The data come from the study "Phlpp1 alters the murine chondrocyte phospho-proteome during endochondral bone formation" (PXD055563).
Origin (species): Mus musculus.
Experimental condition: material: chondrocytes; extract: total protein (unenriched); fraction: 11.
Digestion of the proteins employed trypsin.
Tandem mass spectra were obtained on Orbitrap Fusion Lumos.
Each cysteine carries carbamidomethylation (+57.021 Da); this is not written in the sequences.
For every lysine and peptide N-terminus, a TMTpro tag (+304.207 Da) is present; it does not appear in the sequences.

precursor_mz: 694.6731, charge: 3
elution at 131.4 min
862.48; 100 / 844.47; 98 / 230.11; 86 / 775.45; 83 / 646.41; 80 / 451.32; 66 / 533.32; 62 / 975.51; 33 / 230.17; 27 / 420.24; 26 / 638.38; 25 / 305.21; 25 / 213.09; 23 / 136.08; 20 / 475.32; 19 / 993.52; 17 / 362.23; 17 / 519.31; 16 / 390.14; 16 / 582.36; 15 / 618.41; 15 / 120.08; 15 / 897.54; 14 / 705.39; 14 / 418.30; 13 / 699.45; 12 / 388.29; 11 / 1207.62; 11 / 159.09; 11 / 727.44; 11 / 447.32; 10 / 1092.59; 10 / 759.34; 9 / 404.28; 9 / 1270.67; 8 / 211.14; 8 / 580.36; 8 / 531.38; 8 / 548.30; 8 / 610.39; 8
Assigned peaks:
230.11  y2 +PN
390.14  y3 +C
420.24  b1 +D
533.32  b2 +L
646.41  b3 +L
775.45  b4 +E
862.48  b5 +S
993.52  b6 +M
1092.59  b7 +V
1207.62  b8 +D
213.09  y2-NH3
844.47  b5-H2O
975.51  b6-H2O
618.41  a3
305.21  intact tag
Plausible peptides:
* DLLESMVDAAETLCPN (prob. 99%)
Mods: only the fixed ones
Chemical formula: C81[13C]7H145N19[15N]2O32S2
Mass error: -0.3 ppm
Matched intensity: 64%
Cleavages seen: 10 of 15
Protein match: F-actin-uncapping protein LRRC16A (Carmil1, Q6EDY6)
Protein's organism: Mus musculus
Stretches of unproven order: A9-L13, P15-N16